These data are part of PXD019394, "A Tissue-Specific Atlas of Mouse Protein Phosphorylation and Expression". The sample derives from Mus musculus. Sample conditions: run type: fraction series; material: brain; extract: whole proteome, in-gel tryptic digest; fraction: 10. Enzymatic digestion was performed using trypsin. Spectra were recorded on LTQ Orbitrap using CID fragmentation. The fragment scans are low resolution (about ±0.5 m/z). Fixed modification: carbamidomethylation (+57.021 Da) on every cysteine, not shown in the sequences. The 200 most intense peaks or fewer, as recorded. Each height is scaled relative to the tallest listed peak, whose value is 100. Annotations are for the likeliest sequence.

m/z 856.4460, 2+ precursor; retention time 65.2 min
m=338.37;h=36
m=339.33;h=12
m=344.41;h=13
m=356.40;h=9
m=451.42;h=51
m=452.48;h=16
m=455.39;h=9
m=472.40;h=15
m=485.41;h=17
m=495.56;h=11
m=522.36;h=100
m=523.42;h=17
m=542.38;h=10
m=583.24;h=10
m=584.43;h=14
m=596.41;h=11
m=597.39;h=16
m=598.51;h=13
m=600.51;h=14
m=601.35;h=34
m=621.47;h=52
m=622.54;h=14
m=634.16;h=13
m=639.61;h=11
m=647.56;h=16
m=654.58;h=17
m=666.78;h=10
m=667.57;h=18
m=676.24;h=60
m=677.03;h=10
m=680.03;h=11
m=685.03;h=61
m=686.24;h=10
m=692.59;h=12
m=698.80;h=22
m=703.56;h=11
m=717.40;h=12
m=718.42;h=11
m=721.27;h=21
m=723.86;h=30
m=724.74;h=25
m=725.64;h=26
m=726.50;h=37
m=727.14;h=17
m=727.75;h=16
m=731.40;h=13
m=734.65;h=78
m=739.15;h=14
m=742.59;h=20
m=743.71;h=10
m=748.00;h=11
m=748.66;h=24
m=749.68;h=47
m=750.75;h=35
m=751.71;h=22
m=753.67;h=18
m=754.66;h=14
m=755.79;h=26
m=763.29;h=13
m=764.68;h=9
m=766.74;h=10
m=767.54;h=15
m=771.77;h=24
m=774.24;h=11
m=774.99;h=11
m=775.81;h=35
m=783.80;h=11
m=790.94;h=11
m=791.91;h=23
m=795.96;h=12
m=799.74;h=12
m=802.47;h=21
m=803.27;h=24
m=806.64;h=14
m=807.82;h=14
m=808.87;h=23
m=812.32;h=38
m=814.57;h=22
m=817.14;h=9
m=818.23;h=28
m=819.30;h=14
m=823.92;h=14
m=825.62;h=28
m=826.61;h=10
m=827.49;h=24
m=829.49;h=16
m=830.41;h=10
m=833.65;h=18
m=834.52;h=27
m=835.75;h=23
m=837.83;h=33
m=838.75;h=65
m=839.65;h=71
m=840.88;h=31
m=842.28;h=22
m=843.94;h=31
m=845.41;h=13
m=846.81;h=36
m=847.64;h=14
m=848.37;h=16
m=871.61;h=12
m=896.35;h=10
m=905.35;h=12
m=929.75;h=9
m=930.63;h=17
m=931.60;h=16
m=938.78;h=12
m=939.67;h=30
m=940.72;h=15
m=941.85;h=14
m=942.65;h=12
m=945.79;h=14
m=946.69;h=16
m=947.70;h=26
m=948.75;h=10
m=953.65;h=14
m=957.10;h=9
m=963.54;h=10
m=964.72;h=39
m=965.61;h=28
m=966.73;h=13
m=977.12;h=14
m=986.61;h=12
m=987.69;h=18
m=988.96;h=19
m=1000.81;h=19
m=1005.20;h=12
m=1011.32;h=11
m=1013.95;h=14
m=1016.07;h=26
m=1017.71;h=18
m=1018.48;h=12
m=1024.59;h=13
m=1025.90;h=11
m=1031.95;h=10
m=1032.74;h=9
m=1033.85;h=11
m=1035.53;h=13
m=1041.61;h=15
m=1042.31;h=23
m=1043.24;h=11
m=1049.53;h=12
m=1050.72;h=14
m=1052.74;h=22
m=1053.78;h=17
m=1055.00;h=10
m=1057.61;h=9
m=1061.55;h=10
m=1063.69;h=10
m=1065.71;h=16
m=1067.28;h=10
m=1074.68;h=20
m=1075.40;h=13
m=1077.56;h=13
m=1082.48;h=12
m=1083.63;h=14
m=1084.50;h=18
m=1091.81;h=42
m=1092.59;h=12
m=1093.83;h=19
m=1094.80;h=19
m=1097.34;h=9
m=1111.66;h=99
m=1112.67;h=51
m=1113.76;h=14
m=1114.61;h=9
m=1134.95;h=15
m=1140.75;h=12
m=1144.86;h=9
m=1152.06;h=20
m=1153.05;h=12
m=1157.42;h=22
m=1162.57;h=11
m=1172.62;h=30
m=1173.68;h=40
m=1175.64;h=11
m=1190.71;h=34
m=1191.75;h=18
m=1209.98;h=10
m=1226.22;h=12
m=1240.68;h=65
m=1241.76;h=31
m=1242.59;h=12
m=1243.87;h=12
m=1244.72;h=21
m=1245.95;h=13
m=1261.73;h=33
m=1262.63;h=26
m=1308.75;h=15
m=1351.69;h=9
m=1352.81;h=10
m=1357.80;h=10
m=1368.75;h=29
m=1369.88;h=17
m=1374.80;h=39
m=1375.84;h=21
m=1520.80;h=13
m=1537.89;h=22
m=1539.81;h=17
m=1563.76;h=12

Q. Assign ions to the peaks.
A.
ion	m/z
y2 +YR	338.37
y3 +L	451.42
y4 +A	522.36
y5 +V	621.47
y6 +Q	749.68
y8 +NT	964.72
y9 +F	1111.66
y10 +E	1240.68
y11 +Q	1368.75
y11++	685.03
y12++ +V	734.65
b3 +MLV	344.41
b4 +Q	472.40
b5 +E	601.35
b8 +FNT	963.54
b9 +Q	1091.81
b10 +V	1190.71
b11 +A	1261.73
b12 +L	1374.80
b13 +Y	1537.89
b4-NH3	455.39
b5-NH3	584.43
y3 isotope	452.48
y4 isotope	523.42
y5 isotope	622.54
y8 isotope	965.61
y9 isotope	1112.67
b10 isotope	1191.75
y10 isotope	1241.76
b11 isotope	1262.63
y11 isotope	1369.88
b12 isotope	1375.84

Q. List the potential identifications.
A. MLVQEFNTQVALYR, confident, 99%

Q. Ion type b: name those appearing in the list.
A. b3, b4, b5, b8, b9, b10, b11, b12 and b13.

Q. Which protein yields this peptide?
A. Regulator of G-protein signaling 7-binding protein (Rgs7bp, Q8BQP9), residues 55 to 68.

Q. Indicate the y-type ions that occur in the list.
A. y2, y3, y4, y5, y6, y8, y9, y10, y11 and y12.

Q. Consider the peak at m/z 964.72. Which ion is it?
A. Assignment for m/z 964.72: y8, i.e. the last 8 residues (NTQVALYR), charge 1+.